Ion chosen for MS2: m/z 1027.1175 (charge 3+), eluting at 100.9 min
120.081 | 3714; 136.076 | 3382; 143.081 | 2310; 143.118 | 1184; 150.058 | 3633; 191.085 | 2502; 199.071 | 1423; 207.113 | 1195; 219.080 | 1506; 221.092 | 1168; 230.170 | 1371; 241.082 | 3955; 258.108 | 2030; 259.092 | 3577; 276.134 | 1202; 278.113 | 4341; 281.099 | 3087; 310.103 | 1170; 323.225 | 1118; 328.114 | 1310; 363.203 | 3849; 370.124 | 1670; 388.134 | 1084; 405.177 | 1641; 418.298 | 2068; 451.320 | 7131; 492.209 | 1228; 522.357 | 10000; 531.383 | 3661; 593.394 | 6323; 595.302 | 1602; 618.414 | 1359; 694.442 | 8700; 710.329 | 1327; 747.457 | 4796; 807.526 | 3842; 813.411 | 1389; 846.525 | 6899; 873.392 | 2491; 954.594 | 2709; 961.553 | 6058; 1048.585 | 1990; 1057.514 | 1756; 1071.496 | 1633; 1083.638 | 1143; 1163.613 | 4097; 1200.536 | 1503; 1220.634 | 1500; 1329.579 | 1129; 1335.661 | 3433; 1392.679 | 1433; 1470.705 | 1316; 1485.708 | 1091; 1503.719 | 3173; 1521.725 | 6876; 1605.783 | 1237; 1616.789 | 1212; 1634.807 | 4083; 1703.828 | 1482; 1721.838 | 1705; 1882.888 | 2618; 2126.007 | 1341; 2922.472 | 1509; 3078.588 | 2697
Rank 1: YGGITSFENTAIEVDREIAEEEEESMM
Match probability: 60%
Observed mass: 3078.331 Da
Ion assignments: 278.113 b3, 120.081 imm(F), 150.058 y1, 136.076 imm(Y), 281.099 y2, 1882.888 b17, 221.092 b2

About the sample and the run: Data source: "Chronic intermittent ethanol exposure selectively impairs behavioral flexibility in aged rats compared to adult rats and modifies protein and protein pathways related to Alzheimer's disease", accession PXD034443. Organism: Rattus norvegicus. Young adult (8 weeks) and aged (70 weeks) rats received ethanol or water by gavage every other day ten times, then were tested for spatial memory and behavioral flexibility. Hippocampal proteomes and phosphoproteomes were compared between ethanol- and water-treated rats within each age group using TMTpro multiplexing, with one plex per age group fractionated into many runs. Conditions of this sample: material: hippocampus; time: young adult (8 weeks old at start); tmt mix: ethanol gavage and water gavage rats; fraction: 23. enzyme=trypsin. Acquired on Q Exactive HF.